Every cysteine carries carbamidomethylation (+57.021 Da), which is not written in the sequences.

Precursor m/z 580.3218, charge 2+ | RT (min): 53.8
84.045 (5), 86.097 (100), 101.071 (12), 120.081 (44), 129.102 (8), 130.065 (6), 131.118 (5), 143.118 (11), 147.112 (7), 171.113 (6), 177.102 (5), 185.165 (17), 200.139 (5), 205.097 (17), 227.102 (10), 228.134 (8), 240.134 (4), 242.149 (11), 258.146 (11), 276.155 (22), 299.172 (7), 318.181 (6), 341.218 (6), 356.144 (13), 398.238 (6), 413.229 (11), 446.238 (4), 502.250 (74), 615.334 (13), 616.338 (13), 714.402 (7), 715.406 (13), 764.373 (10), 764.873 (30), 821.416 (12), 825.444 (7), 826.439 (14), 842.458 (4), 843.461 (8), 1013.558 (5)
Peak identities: 147.112 y1, 276.155 y2, 502.250 y4, 615.334 y5, 714.402 y6, 842.458 y7, 205.097 b2, 318.181 b3, 446.238 b4, 129.102 y1-H2O, 258.146 y2-H2O, 177.102 a2, 143.118 int. GI-CO, 171.113 int. GI, 200.139 int. QV-CO, 227.102 int. PE, 228.134 int. QV, 242.149 int. IQ, 299.172 int. GIQ, 341.218 int. IQV, 356.144 int. PEE, 398.238 int. GIQV, 84.045 immonium E-H2O, 86.097 immonium L/I, 101.071 immonium Q, 120.081 immonium F
Suggested sequence: FGIQVIPEEK 0.99
Explained intensity: 73%
Cleavages seen: 7 of 9
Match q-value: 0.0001
Neutral mass: 1158.629 Da
Order not shown by the fragments: F1-G2, P7-E8

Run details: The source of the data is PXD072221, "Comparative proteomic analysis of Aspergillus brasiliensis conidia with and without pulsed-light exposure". Material from Aspergillus brasiliensis CBS 101740 was analysed. Recorded for this sample: strain: CBS 101740; material: conidia; treatment: untreated control; dose: 0 J/cm2. The proteins underwent trypsin digestion. What were the spectra measured on? Q Exactive HF.